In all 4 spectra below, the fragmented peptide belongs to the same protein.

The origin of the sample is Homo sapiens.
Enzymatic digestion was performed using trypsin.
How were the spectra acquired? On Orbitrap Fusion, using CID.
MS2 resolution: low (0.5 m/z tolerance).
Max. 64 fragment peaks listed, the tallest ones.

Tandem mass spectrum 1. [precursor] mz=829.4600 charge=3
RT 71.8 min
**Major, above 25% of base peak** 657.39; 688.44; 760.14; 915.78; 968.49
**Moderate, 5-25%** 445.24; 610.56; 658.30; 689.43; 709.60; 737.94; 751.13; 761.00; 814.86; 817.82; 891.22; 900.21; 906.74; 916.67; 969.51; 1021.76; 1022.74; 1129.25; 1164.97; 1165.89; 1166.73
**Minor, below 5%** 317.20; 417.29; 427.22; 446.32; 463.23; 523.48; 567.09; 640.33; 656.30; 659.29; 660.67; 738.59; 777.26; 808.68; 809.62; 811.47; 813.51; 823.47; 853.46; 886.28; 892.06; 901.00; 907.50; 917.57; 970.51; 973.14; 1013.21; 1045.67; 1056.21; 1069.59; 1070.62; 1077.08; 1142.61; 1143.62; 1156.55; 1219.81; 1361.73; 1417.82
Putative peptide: [+229.1629]-SQPDPVDTPTSSK[+229.1629]PQSK[+229.1629]
How sure: 99%
Other contenders: -
Peak annotations: y2 (463.23), y4 (688.44), y5 (1045.67), y5++ (523.48), y7 (1219.81), y9 (1417.82), y9++ (709.60), y10++ (760.14), y13++ (915.78), y14++ (973.14), y15++ (1021.76), b1 (317.20), b2 (445.24), b4 (657.39), b6 (853.46), b7 (968.49), b8 (1069.59), b13++ (900.21), b16++ (1056.21), y13-H2O++ (906.74), b4-NH3 (640.33), a2 (417.29), b4 13C (658.30), y4 13C (689.43), b7 13C (969.51)

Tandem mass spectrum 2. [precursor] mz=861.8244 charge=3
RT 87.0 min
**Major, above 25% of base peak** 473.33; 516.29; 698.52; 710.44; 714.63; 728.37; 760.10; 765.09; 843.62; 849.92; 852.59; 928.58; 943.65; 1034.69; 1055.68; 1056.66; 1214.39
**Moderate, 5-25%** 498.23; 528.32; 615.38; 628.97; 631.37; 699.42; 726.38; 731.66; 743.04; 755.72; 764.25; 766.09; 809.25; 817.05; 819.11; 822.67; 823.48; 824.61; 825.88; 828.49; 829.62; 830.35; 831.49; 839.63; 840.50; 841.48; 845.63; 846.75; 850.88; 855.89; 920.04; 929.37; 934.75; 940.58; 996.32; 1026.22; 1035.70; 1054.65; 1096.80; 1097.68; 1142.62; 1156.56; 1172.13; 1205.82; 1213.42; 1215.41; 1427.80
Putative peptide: [+229.1629]-ASQPDLVDTPTSSK[+229.1629]PQPK[+229.1629]
How sure: 99%
Other contenders: -
Peak annotations: y2 (473.33), y4 (698.52), y5 (1055.68), y7++ (615.38), y9 (1427.80), y9++ (714.63), y11++ (822.67), y13++ (928.58), y15++ (1034.69), b3 (516.29), b5 (728.37), b6 (841.48), b7 (940.58), b9 (1156.56), b14++ (943.65), b5-H2O (710.44), y5++ or b8++ (528.32), y10++ or b13++ (765.09), y17++ or y6 (1142.62), prec-H2O+++ (855.89), y4 13C (699.42), y5 13C (1056.66)

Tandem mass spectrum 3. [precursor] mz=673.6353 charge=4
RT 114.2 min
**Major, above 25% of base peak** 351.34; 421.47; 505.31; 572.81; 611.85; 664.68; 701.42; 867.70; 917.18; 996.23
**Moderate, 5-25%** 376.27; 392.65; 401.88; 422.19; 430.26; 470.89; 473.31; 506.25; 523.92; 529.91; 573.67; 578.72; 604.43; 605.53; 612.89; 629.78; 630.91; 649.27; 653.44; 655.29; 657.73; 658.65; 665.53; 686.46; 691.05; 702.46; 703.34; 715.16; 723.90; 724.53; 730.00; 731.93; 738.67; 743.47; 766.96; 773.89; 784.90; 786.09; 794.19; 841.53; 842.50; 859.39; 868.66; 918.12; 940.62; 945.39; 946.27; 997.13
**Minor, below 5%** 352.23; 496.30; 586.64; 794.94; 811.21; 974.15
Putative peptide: [+229.1629]-AAVGEEK[+229.1629]DINTFVGTPVEK[+229.1629]
How sure: 99%
Other contenders: -
Peak annotations: y1 (376.27), y2 (505.31), y3 (604.43), y4 (701.42), y4++ (351.34), y5++ (401.88), y6 (859.39), y6++ (430.26), b7++ (572.81), b9++ (686.46), b10++ (743.47), b11++ (794.19), b12++ (867.70), b13++ (917.18), b15++ (996.23), y6-H2O (841.53), y7-H2O (940.62), y2 13C (506.25), y3 13C (605.53), y4 13C (702.46), y6-H2O 13C (842.50)

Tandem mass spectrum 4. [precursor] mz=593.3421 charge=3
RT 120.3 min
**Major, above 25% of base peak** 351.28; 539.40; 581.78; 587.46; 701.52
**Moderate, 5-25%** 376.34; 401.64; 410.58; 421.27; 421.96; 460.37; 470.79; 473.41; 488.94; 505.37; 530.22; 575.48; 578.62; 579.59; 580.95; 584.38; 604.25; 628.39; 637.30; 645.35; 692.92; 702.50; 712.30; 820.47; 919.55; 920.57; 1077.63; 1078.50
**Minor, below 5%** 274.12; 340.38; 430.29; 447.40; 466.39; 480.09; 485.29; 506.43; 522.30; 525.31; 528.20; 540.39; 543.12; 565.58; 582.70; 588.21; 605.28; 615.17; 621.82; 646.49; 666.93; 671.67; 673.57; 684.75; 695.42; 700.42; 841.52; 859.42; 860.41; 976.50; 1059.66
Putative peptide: [+229.1629]-DINTFVGTPVEK[+229.1629]
How sure: 99%
Other contenders: -
Peak annotations: y1 (376.34), y2 (505.37), y4 (701.52), y4++ (351.28), b5 (820.47), b6 (919.55), b6++ (460.37), b7 (976.50), b7++ (488.94), b8 (1077.63), b8++ (539.40), y6-H2O++ (421.27), b8-H2O (1059.66), prec-H2O+++ (587.46), y2 13C (506.43), y4 13C (702.50), b6 13C (920.57), b8 13C (1078.50)

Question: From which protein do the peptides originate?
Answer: Proliferation marker protein Ki-67 (MKI67, P46013).